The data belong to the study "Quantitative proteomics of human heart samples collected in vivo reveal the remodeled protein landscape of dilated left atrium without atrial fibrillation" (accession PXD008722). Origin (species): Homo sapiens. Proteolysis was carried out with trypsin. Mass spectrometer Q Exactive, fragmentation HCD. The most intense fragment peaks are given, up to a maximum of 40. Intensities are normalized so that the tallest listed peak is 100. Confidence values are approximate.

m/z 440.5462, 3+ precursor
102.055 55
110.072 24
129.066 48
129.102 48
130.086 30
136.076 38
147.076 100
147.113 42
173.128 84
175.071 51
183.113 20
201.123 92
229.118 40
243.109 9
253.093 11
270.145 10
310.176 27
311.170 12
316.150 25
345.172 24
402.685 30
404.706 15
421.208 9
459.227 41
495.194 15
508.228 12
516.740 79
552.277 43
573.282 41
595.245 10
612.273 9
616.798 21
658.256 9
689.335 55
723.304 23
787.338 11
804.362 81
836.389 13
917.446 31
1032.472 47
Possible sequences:
  SSLDIDHNQYK | very strong
Mods: none
Molecular formula: C56H86N16O21
Precursor mass error: +1.1 ppm
Bond coverage: 9 of 10
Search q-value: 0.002
Residues the ladder does not order: N8-Q9
Peak assignments: {"110.072": "H immonium", "129.102": "y1-18", "130.086": "y1-17", "136.076": "Y immonium", "147.076": "a2", "147.113": "y1", "173.128": "internal SL-28", "175.071": "b2", "183.113": "internal SL-18", "201.123": "internal SL", "229.118": "internal LD", "243.109": "internal NQ", "253.093": "internal DH", "270.145": "b3-18", "310.176": "y2", "316.150": "internal SLD", "345.172": "y5(2+)", "402.685": "y6(2+)", "421.208": "y3-17", "459.227": "y7(2+)", "495.194": "internal DHNQ", "508.228": "y8-17(2+)", "516.740": "y8(2+)", "552.277": "y4", "573.282": "y9(2+)", "616.798": "y10(2+)", "689.335": "y5", "787.338": "y6-17", "804.362": "y6", "917.446": "y7", "1032.472": "y8"}